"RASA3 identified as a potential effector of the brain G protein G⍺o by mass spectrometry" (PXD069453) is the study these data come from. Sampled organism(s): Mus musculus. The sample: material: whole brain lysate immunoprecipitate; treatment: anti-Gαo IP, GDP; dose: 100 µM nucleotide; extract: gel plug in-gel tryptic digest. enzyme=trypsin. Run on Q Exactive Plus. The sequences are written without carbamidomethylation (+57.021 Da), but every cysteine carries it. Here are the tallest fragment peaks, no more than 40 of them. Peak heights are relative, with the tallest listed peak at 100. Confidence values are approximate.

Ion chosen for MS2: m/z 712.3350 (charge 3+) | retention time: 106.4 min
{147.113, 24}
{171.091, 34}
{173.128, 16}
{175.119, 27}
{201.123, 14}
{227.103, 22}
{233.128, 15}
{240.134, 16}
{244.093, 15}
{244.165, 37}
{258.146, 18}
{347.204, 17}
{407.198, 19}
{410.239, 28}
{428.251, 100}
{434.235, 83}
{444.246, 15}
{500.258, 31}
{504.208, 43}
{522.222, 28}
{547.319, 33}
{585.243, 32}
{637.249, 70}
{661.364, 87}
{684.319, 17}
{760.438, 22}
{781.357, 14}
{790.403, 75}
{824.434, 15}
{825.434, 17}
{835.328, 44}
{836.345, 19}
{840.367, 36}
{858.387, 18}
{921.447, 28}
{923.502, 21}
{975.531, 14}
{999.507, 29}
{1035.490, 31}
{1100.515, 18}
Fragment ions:
- int SI-CO, 173.13
- y1, 175.12
- int SI, 201.12
- int EN, 244.09
- y3, 347.20
- b4-H2O, 407.20
- y4, 434.24
- y5, 547.32
- b5, 585.24
- y6, 661.36
- b6, 684.32
- y7, 790.40
- b8-H2O, 840.37
- b8, 858.39
- y8, 921.45
- y9, 1035.49
- b10, 1100.52
Top hit: VPNNCVSSIENMENISTAR
Assignment confidence: 0.99
Modifications: only the fixed ones
Formula: C85H143N27O33S2
Error: +2.3 ppm
Backbone bonds with an ion: 11 of 18
Organism: Mus musculus